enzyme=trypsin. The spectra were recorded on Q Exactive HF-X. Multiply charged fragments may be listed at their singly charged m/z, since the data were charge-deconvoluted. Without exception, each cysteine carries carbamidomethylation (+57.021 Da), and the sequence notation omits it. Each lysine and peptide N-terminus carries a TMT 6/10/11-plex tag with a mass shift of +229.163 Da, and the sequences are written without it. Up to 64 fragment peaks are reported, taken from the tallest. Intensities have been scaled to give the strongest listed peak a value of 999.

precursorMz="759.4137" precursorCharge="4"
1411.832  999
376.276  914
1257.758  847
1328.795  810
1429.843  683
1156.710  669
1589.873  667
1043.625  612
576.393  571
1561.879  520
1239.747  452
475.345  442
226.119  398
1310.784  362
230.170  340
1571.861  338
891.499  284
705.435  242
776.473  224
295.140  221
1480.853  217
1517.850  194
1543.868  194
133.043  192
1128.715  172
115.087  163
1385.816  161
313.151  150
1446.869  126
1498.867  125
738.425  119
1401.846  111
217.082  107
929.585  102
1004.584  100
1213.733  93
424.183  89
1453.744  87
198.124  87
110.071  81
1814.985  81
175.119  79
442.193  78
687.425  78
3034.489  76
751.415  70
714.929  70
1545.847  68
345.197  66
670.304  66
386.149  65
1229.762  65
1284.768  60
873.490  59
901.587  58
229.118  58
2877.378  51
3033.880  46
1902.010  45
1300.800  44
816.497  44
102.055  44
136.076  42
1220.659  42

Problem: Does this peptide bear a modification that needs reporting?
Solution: The answer is no.

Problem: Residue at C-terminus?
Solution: Lysine (K).

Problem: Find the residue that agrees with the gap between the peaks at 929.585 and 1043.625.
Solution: Difference 114.040, in line with asparagine (N) (residue mass 114.043).

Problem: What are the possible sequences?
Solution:
1. DKGGINLTATCPQSELDAETVK (prob. 99%)

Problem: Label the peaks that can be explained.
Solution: immonium E 102.055; immonium C(cam) 133.043; internal-PQ-CO 198.124; internal-SE 217.082; internal-PQ 226.119; internal-LD 229.118; intact tag 230.170; internal-PQS-H2O 295.140; internal-PQS 313.151; b1+ 345.197; y1+ 376.276; internal-CPQ 386.149; internal-PQSE 442.193; y2+ 475.345; y3+ 576.393; internal-PQSELD 670.304; y4-H2O+ 687.425; y4+ 705.435; y5+ 776.473; b4+ 816.497; y6-H2O+ 873.490; y6+ 891.499; a5+ 901.587; b5+ 929.585; y7+ 1004.584; b6+ 1043.625; a7+ 1128.715; b7+ 1156.710; y9+ 1220.659; a8+ 1229.762; b8-H2O+ 1239.747; b8+ 1257.758; a9+ 1300.800; b9-H2O+ 1310.784; b9+ 1328.795; a10+ 1401.846; b10-H2O+ 1411.832; b10+ 1429.843; a11+ 1561.879; b11-H2O+ 1571.861; b11+ 1589.873; b13+ 1814.985; b14+ 1902.010

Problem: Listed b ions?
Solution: b1, b4, b5, b6, b7, b8, b9, b10, b11, b13 and b14.

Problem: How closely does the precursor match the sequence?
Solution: m/z calculated: 759.4138. Resulting error: -0.1 ppm.

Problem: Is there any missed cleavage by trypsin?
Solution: 1 missed: after K2.